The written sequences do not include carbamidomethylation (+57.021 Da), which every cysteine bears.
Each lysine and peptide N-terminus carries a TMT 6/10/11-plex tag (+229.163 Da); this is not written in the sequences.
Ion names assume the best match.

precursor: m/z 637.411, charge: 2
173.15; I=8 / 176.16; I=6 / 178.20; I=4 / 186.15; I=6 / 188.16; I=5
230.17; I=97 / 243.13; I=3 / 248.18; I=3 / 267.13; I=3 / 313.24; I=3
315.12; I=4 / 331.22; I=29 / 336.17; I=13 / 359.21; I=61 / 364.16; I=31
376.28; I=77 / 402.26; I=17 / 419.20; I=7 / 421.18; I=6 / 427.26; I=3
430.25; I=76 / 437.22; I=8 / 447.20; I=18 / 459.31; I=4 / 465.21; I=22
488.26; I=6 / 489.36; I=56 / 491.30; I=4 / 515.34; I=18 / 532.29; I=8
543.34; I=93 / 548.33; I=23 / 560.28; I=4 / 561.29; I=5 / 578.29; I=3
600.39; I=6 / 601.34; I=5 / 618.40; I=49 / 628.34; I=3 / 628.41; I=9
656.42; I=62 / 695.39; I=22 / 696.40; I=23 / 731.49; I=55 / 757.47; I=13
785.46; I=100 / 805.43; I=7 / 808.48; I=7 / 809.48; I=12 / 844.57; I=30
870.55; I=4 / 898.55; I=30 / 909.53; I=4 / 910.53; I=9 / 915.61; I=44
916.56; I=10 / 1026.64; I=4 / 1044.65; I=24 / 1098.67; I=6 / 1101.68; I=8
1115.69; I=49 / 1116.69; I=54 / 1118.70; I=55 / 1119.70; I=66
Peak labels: 376.28 = y1 +K | 489.36 = y2 +L | 618.40 = y3 +E | 731.49 = y4 +L | 844.57 = y5 +L | 915.61 = y6 +A | 359.21 = b1 +E | 430.25 = b2 +A | 543.34 = b3 +L | 656.42 = b4 +L | 785.46 = b5 +E | 898.55 = b6 +L | 600.39 = y3-H2O | 331.22 = a1 | 402.26 = a2 | 515.34 = a3 | 757.47 = a5 | 870.55 = a6 | 628.41 = p-H2O^2 | 243.13 = LE internal | 427.26 = ALLE internal | 230.17 = whole tag
Call: EALLELK
Estimated probability: 98%
Calculated mass: 1272.8059 Da
Matched intensity: 62%
Precursor neutral mass: 1272.807 Da

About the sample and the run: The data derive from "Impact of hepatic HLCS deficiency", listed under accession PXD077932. Taxonomy: Mus musculus. Sample conditions: run type: fraction series; material: liver; genotype: Hlcs floxed; time: 24 h fasted; tmt mix: eGFP-injected control and iCre-injected Hlcs liver knockout; fraction: 6. The digest was prepared with trypsin. For these measurements the instrument was Orbitrap Fusion Lumos and fragmentation was done by HCD.